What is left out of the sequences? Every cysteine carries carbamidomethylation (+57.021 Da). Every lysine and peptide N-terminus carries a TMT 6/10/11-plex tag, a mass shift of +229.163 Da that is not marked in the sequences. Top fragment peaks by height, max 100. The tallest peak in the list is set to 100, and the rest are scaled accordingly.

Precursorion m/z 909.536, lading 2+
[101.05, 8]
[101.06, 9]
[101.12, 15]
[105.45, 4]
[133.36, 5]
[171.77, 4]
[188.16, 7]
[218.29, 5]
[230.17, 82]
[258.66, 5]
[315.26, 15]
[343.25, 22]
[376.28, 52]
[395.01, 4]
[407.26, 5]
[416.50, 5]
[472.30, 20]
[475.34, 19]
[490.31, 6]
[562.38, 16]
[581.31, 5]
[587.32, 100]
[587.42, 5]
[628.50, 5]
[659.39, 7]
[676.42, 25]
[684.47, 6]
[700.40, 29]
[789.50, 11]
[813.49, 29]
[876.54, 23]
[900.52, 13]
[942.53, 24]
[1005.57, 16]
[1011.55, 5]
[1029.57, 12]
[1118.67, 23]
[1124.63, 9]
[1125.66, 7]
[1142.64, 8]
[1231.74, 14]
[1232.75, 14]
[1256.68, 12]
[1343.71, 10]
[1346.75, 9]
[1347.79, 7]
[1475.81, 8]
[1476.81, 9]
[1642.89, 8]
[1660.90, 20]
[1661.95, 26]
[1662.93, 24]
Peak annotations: 376.28 = y1; 475.34 = y2; 562.38 = y3; 676.42 = y4; 789.50 = y5; 876.54 = y6; 1005.57 = y7; 1118.67 = y8; 1231.74 = y9; 1475.81 = y11; 343.25 = b1; 472.30 = b2; 587.32 = b3; 700.40 = b4; 813.49 = b5; 942.53 = b6; 1029.57 = b7; 1142.64 = b8; 1256.68 = b9; 1343.71 = b10; 659.39 = y4-NH3; 1011.55 = b7-H2O; 1124.63 = b8-H2O; 315.26 = a1; 900.52 = p-H2O++; 230.17 = intact tag; 1232.75 = y9 iso1; 1476.81 = y11 iso1
Likeliest peptide: LEDILESINSVK [very high, 99%]
Theoretical neutral mass: 1817.0552 Da | Intensity explained: 75% | Backbone bonds with an ion: 11 of 11 | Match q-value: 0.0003 | Source protein: Transmembrane p24 trafficking protein 5 (TMED5, A0A8V0ZM00) | Organism: Gallus gallus | Neutral mass: 1817.057 Da | Residues the ladder does not order: none

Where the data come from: The sample under study is from Gallus gallus. Conditions of this sample: strain: specific-pathogen-free chicken; material: bursa of Fabricius; fraction: 5. Protein digestion was performed with trypsin. MS/MS on Q Exactive Plus, fragmentation by HCD.